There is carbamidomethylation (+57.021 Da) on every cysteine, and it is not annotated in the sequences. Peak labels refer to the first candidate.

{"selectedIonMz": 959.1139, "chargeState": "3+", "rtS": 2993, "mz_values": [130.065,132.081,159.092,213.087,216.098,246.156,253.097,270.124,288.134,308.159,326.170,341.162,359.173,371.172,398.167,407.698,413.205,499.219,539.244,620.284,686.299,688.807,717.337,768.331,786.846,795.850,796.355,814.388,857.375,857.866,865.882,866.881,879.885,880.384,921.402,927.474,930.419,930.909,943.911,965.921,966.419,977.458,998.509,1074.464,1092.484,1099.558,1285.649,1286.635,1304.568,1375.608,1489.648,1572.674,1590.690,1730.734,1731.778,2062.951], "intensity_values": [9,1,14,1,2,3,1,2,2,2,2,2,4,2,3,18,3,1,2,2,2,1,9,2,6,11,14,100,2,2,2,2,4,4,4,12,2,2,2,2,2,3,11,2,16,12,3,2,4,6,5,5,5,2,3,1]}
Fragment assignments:
246.156 → y2
620.284 → y5
717.337 → y6
359.173 → y6 2+
927.474 → y8
998.509 → y9
1099.558 → y10
1285.649 → y11
213.087 → b2
326.170 → b3
413.205 → b4
686.299 → b7
814.388 → b8
407.698 → b8 2+
977.458 → b9
1092.484 → b10
1304.568 → b12
1375.608 → b13
1489.648 → b14
1590.690 → b15
795.850 → b15 2+
308.159 → b3-H2O
539.244 → b6-H2O
1074.464 → b10-H2O
1572.674 → b15-H2O
786.846 → b15-H2O 2+
879.885 → b16-H2O 2+
880.384 → b16-NH3 2+
930.419 → b17-H2O 2+
930.909 → b17-NH3 2+
965.921 → b18-H2O 2+
966.419 → b18-NH3 2+
216.098 → int. NT
270.124 → int. TW-H2O
288.134 → int. TW
398.167 → int. PDAN
159.092 → imm. W
796.355 → b15 2+ isotope
Ranked matches:
  (pyro)-QTLSSGEKYDPDANTWTALPPMNEAR: 99%
Mods: cyclisation to pyroglutamate on the N-terminus; Chemical formula: C124H187N33O44S; Calculated mass: 2874.3130 Da; Mass error: +2.4 ppm; Backbone bonds with an ion: 17 of 25; Protein match: Gigaxonin (GAN, Q9H2C0); Position in protein: 339-364; Protein's organism: Homo sapiens; Measured neutral mass: 2874.320 Da

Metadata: Species sampled: Homo sapiens. The digestion used trypsin. Fragmentation technique: HCD.